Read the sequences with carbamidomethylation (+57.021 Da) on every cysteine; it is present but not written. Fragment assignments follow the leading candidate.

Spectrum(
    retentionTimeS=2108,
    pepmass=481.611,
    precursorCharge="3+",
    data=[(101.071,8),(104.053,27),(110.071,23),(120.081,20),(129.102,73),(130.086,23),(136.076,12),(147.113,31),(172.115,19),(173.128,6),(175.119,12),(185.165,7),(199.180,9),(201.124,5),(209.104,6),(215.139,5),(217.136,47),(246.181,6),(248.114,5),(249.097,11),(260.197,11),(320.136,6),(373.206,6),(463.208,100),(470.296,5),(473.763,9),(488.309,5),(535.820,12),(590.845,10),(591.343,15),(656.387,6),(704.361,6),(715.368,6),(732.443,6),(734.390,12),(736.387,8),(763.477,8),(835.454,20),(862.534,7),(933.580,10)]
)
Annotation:
147.11  y1
246.18  y2
488.31  y4
763.48  y6
862.53  y7
933.58  y8
535.82  y9++
656.39  y11++
129.10  y1-H2O
130.09  y1-NH3
470.30  y4-H2O
590.85  y10-H2O++
591.34  y10-NH3++
217.14  a2
209.10  HA internal
101.07  imm. Q
104.05  imm. M
110.07  imm. H
120.08  imm. F
Rank 1: MIQHAVFKELVK
How sure: 0.99
Close rivals: none close
Calculated mass: 1441.8115 Da; Backbone bonds with an ion: 8 of 11; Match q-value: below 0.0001; Taxon: Homo sapiens; Order not shown by the fragments: I2-Q3, F7-K8, E9-L10

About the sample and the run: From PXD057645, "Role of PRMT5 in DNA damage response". Material from Homo sapiens was analysed. Sample conditions: treatment: untreated. The protease here was trypsin. These are HCD spectra acquired on Orbitrap Exploris 240.